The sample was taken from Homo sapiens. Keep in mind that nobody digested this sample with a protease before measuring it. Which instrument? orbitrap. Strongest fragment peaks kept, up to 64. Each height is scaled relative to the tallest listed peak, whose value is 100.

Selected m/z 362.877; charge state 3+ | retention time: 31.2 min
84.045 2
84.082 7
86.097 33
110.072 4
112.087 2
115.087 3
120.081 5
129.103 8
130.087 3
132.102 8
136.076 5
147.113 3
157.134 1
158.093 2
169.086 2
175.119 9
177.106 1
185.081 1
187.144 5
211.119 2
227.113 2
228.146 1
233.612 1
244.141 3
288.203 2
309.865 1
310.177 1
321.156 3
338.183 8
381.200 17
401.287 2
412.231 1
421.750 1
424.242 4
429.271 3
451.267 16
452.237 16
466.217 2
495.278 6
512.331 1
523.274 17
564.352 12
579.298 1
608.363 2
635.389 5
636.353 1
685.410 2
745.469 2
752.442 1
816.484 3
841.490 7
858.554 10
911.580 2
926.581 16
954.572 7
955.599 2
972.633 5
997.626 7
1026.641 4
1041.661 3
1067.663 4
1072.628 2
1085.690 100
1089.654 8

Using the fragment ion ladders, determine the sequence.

The 3+ precursor ion, m/z 362.877, has neutral mass 1085.609 Da.

y series | from C-terminus | start H2O + H+ (19.018):
y1 175.119: +156.101 = R
y2 338.183: +163.064 = Y
y3 451.267: +113.084 = L/I
y4 564.352: +113.085 = L/I
y5 635.389: +71.037 = A
The last y ion falls 451.23 short of MH+, which corresponds to a stretch of undetermined residues

b ions in order from the N-terminus, measured from a proton (1.007):
b2 244.141: +243.134 = a gap (could be D + K, or R + S, in either order)
b3 381.200: +137.059 = H
b4 452.237: +71.037 = A
b5 523.274: +71.037 = A
b6 636.353: +113.079 = L/I
From the last b ion to the whole peptide (MH+, less water): 432.25 = a stretch of undetermined residues

So far the sequence reads [243.134 Da]HAALLYR, with masses in place of the unread parts. L is written for L/I.

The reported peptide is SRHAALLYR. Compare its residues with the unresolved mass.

243.134 Da is SR, whose residues add up to 243.133.
Total: 1085.609 Da calculated, 1085.609 Da from the precursor.

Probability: 0.99
Ions assigned: immonium L/I (86.10); immonium H (110.07); immonium R-NH3 (112.09); immonium Y (136.08); y1-NH3 (158.09); y1 (175.12); b2-NH3 (227.11); b2 (244.14); y2-NH3 (321.16); y2 (338.18); b3 (381.20); a4 (424.24); y3 (451.27); b4 (452.24); a5 (495.28); b5 (523.27); y4 (564.35); a6 (608.36); y5 (635.39); b6 (636.35)